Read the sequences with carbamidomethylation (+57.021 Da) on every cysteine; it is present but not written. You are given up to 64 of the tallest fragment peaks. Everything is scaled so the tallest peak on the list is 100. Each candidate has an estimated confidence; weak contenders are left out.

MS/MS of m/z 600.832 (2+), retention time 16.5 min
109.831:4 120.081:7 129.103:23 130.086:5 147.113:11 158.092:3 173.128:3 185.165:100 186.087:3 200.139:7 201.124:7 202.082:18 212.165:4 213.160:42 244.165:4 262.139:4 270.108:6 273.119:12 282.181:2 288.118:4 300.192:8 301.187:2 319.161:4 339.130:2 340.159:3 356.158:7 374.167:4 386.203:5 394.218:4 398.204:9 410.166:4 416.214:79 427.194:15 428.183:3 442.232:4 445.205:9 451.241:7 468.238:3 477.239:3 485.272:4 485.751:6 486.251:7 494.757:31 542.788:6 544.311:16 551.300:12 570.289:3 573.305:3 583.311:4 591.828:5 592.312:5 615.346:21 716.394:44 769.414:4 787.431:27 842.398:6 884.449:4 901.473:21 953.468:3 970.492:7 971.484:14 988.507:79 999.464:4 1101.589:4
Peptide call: VLSNATAKPGDK - 0.99
Calculated monoisotopic mass: 1199.6510 Da; Intensity explained: 87%; Bond coverage: 11 of 11; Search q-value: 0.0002; Protein: Selenide, water dikinase (selD, Q182I1); Organism: Clostridioides difficile; Measured neutral mass: 1199.649 Da
Assignments: 185.17: a2+ | 416.21: y4+ | 988.51: y10+ | 716.39: y7+ | 213.16: b2+ | 494.76: y10++ | 787.43: y8+ | 129.10: y1-H2O+ | 901.47: y9+ | 615.35: y6+ | 202.08: internal-SN | 544.31: y5+ | 971.48: y10-NH3+ | 551.30: y11++ | 273.12: internal-SNA | 147.11: y1+ | 398.20: y4-H2O+ | 300.19: b3+ | 486.25: y10-H2O++ iso1 | 200.14: internal-AK | 970.49: y10-H2O+ | 201.12: internal-LS | 451.24: y9++ | 485.75: y10-H2O++ | 270.11: internal-PGD | 542.79: y11-NH3++ | 130.09: y1-NH3+ | 591.83: precursor-H2O++ | 386.20: internal-LSNA | 485.27: b5+ | 394.22: y8++ | 374.17: internal-SNAT | 884.45: y9-NH3+ | 319.16: y3+ | 1101.59: y11+ | 262.14: y2+ | 442.23: y9-H2O++ | 769.41: y8-H2O+ | 186.09: internal-NA | 173.13: internal-LS-CO | 158.09: internal-NA-CO | 282.18: b3-H2O+ | 301.19: internal-TAK

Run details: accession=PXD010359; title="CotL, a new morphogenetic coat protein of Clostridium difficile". Species of origin: Clostridioides difficile 630. The sample: strain: 630; material: spores; extract: total spore proteins, urea 8 M. The sample was digested using trypsin. Instrument: Q Exactive HF, HCD.